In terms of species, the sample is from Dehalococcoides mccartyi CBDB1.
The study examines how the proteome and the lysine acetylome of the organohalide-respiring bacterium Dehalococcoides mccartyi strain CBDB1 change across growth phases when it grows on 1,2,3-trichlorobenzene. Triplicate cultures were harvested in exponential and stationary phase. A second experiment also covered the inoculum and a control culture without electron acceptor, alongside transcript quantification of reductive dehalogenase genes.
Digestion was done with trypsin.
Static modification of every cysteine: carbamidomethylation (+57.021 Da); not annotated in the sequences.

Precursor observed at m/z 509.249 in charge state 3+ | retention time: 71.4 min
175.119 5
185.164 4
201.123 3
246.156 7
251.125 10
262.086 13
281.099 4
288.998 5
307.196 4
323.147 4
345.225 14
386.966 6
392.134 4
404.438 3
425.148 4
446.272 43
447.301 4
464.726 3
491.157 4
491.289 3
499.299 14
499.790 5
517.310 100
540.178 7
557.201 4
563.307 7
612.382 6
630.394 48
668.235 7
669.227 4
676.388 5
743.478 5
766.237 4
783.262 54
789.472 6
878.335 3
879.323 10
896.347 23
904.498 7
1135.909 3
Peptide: NM[Oxidation]YDQDLLATVAR - very strong, 99%
Backbone bonds with an ion: 11 of 12
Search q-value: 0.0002
Source protein: Phospho-2-dehydro-3-deoxyheptonate aldolase (aroF, A0A916NUH4)
Taxon: Dehalococcoides mccartyi
Order taken from the database: N1-M2
Assignments: 517.310 y5 | 783.262 b6 | 630.394 y6 | 446.272 y4 | 896.347 b7 | 499.299 y5-H2O | 345.225 y3 | 262.086 b2 | 879.323 b7-NH3 | 246.156 y2 | 668.235 b5 | 540.178 b4 | 612.382 y6-H2O | 175.119 y1 | 743.478 y7 | 766.237 b6-NH3 | 425.148 b3 | 878.335 b7-H2O | 201.123 int(TV)